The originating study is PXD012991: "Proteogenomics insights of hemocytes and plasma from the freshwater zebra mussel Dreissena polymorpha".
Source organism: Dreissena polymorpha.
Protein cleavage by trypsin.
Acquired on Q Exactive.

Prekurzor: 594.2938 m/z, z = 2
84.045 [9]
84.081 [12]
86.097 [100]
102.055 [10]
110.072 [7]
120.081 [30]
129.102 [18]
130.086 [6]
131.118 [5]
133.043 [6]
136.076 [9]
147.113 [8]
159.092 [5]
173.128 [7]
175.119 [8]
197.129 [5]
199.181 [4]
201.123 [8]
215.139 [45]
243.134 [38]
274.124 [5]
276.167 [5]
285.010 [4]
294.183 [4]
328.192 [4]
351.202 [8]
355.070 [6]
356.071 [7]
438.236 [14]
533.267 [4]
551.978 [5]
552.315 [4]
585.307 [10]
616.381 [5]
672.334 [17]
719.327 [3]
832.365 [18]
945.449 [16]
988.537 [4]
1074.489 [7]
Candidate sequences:
1) IELC(+57.02)SFSGFK, probability 0.99
Formula: C54H82N12O16S
Calculated monoisotopic mass: 1186.5692 Da
Precursor mass error: +3.2 ppm
Matched intensity: 78%
Cleavages seen: 9 of 9
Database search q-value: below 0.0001
Protein: Large ribosomal subunit protein eL24 (DPMN_055315, A0A9D4CQJ4)
Location: 3-12
Measured neutral mass: 1186.573 Da
Peak annotations:
86.097  Imm-L/I
215.139  a2
243.134  b2
120.081  Imm-F
832.365  y7
129.102  y1-H2O
672.334  y6
945.449  y8
438.236  y4
84.081  Imm-K-NH3
102.055  Imm-E
585.307  y5
84.045  Imm-E-H2O
147.113  y1
351.202  y3
1074.489  y9
133.043  Imm-C(cam)
130.086  y1-NH3
274.124  internal-LC(+57.02)
294.183  y2